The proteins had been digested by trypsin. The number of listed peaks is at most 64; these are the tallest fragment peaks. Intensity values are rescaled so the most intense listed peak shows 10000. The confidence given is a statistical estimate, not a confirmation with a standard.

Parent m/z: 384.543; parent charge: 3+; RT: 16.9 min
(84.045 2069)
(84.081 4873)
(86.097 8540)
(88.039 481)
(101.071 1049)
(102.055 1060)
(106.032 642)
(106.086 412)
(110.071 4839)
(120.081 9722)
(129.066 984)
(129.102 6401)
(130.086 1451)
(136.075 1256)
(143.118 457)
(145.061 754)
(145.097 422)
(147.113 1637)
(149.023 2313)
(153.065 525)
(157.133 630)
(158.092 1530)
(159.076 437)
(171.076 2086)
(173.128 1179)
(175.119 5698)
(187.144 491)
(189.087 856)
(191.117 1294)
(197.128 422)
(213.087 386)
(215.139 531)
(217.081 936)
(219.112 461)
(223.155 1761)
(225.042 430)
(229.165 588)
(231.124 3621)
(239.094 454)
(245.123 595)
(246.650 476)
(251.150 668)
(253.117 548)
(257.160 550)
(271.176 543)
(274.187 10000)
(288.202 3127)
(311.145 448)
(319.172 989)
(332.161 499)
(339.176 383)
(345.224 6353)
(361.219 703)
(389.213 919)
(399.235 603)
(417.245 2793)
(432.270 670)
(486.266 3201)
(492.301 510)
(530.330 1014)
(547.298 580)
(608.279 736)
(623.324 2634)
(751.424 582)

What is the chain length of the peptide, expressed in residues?
Length: 10 residues.

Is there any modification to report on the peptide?
None.

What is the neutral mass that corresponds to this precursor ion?
By the relation M = (m/z − 1.00728) × 3, M is 1150.607 Da.

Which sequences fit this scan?
TDALKHPDVR
P(correct): 0.99

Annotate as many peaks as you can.
84.08 Imm-K-17, 86.10 Imm-L/I, 88.04 Imm-D, 110.07 Imm-H, 158.09 y1-17, 175.12 y1, 189.09 a2, 217.08 b2, 257.16 y2-17, 274.19 y2, 389.21 y3, 486.27 y4, 623.32 y5, 751.42 y6

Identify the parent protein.
Putative ankyrin 2,3/unc44 (A0A3Q0KP19), residues 1803 to 1812; the same sequence is also encoded elsewhere (other genes: 1).

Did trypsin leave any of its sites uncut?
n = 1; after K5.

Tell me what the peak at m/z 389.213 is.
The identity of the m/z 389.213 peak is y3: the last 3 residues (DVR), charge 1+.